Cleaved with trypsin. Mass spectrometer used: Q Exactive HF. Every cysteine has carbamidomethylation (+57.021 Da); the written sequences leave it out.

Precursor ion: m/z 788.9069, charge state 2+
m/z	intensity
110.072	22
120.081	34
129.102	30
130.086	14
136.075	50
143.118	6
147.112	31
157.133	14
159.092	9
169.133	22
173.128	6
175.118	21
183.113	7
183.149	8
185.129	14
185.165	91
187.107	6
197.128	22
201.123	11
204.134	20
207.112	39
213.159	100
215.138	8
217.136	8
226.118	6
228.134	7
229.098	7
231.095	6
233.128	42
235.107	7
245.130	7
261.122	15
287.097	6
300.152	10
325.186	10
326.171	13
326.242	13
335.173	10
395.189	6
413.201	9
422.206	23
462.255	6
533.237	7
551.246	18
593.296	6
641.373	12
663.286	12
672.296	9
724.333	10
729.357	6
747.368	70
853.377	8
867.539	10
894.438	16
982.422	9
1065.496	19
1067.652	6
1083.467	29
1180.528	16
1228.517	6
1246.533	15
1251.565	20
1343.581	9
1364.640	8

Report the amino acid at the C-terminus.
The residue is lysine (K).

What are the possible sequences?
{"LVIADGNFPVESMGK": "secure"}

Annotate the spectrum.
ion	m/z
b2	213.159
a2	185.165
y7	747.368
Imm-F	120.081
y1	147.112
y1-H2O	129.102
y4	422.206
int PV	197.128
int PV-CO	169.133
y12	1251.565
y2	204.134
y10	1065.496
y5	551.246
y8	894.438
y11	1180.528
int IA	185.129
y1-NH3	130.086
int IA-CO	157.133
int PVE	326.171
b3	326.242
int IAD	300.152
y3	335.173
int PVES	413.201
y13	1364.640
int FP	245.130
y5-H2O	533.237
y7-H2O	729.357
y2-NH3	187.107
int DGN	287.097

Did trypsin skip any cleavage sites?
No missed cleavages.

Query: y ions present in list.
y1, y2, y3, y4, y5, y7, y8, y10, y11, y12 and y13.